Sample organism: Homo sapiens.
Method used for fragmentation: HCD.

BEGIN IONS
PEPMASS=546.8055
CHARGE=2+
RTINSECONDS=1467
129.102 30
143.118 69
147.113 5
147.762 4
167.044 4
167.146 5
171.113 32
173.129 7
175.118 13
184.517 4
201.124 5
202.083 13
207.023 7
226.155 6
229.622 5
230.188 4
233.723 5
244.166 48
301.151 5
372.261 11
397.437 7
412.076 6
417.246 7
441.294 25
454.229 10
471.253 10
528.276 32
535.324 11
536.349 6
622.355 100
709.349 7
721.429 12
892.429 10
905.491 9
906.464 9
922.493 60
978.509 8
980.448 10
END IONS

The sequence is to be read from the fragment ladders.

The precursor m/z of 546.8055 at charge 2+ translates to a neutral mass of 1091.596 Da.

Take water plus a proton (19.018) as the start and read the y series from the C-terminus:
y1 147.113: +128.095 = K
y2 244.166: +97.053 = P
y3 372.261: +128.095 = K
y4 535.324: +163.063 = Y
y5 622.355: +87.031 = S
y6 721.429: +99.074 = V
y8 922.493: +201.064 = maybe N + S; order not shown
The gap from the last y ion to the whole peptide (MH+) is 170.11, which corresponds to maybe A + V, or G + L/I; order not shown

Take a proton (1.007) as the start and read the b series from the N-terminus:
b2 171.113: +170.106 = maybe A + V, or G + L/I; order not shown
b(n) 471.253: +300.140 = maybe H + Y, or N + W; order not shown

Together the steps give [170.106][201.064]VSYKPK, with each open stretch written as its mass.

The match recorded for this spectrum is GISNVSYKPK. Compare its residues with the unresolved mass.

The gap of 170.106 is GI, calculated 170.106.
The gap of 201.064 is SN, calculated 201.075.
The peptide's calculated mass is 1091.598 Da.

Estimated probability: 0.99
Annotated peaks:
  147.113 y1+
  244.166 y2+
  372.261 y3+
  535.324 y4+
  622.355 y5+
  721.429 y6+
  922.493 y8+
  171.113 b2+
  471.253 b5+
  129.102 y1-H2O+
  226.155 y2-H2O+
  454.229 b5-NH3+
  143.118 a2+
  173.129 int IS-CO
  201.124 int IS
  202.083 int SN
  301.151 int SNV